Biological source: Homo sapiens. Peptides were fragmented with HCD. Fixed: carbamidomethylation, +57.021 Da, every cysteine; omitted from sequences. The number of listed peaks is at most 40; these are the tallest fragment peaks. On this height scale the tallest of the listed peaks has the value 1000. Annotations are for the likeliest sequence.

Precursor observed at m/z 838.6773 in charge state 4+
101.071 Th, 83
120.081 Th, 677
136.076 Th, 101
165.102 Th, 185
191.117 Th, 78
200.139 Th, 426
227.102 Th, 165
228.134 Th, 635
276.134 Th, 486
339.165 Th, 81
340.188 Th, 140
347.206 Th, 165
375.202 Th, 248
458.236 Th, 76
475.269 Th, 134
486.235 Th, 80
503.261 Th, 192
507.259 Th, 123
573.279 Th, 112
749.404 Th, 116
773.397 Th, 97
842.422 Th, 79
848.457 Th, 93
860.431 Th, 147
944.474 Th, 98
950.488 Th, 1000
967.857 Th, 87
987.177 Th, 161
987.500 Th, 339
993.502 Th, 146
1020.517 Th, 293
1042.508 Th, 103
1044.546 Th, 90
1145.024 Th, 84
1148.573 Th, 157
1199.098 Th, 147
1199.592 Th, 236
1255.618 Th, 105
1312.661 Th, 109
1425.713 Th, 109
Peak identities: 749.404 = y7; 848.457 = y8 +V; 1020.517 = y10 +GD; 1148.573 = y11 +Q; 1199.098 = y22++; 1255.618 = y23++ +L; 950.488 = y26+++ +PEL; 228.134 = b3 +GGI; 375.202 = b4 +F; 503.261 = b5 +Q; 987.500 = b28+++; 486.235 = b5-NH3; 200.139 = a3; 347.206 = a4; 475.269 = a5; 227.102 = internal-PE; 276.134 = internal-FQ; 340.188 = internal-PEL; 101.071 = immonium Q; 120.081 = immonium F; 136.076 = immonium Y; 1199.592 = y22++ isotope
Top candidate: GGIFQPELLSSYKEGLLDQQQGDVKTGAMKN, probability 0.90
PTMs: none
Calculated monoisotopic mass: 3350.6817 Da
Matched intensity: 75%
Organism: Homo sapiens